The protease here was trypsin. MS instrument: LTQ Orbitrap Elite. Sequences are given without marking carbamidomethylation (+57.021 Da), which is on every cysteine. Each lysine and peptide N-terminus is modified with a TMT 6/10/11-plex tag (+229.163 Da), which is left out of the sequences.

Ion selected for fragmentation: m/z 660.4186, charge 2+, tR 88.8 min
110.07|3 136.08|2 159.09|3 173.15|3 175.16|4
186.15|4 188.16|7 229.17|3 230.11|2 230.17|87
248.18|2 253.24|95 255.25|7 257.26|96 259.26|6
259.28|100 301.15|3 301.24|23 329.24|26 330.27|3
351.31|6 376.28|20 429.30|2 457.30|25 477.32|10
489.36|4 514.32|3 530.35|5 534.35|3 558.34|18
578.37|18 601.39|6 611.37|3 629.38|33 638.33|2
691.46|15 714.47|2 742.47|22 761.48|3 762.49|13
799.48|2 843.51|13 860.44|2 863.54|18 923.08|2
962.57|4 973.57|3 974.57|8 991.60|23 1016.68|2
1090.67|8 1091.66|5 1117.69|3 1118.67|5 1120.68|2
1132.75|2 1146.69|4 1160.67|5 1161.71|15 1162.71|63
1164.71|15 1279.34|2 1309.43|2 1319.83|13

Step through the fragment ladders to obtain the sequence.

The precursor at m/z 660.4186, charge 2+, has a neutral mass of 1318.823 Da.

y ions, from the C-terminus, starting at water plus a proton (19.018):
y1 376.28: +357.26 = K(+229.16)
y2 477.32: +101.04 = T
y3 578.37: +101.05 = T
y4 691.46: +113.09 = L/I
y5 762.49: +71.03 = A
y6 863.54: +101.05 = T
y7 991.60: +128.06 = Q
What remains between the final y ion and the whole peptide (MH+)? 328.23 = V with the terminal +229.16

b ions: N-terminus first, starting mass one proton (1.007):
b1 329.24: +328.23 = V with the terminal +229.16
b2 457.30: +128.06 = Q
b3 558.34: +101.04 = T
b4 629.38: +71.04 = A
b5 742.47: +113.09 = L/I
b6 843.51: +101.04 = T
From the last b ion to the whole peptide (MH+, less water): 458.31 = a mass that would fit K(+229.16) + T

Result: VQTALTTK, 1318.823 Da (calculated). The mass differences alone cannot distinguish L from I.

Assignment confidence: very strong
Assigned peaks:
376.28 → y1
477.32 → y2
578.37 → y3
691.46 → y4
762.49 → y5
863.54 → y6
991.60 → y7
329.24 → b1
457.30 → b2
558.34 → b3
629.38 → b4
742.47 → b5
843.51 → b6
974.57 → y7-17
611.37 → b4-18
301.24 → a1
429.30 → a2
530.35 → a3
601.39 → a4
714.47 → a5
1319.83 → parent
301.15 → internal-QTA
230.17 → tag ion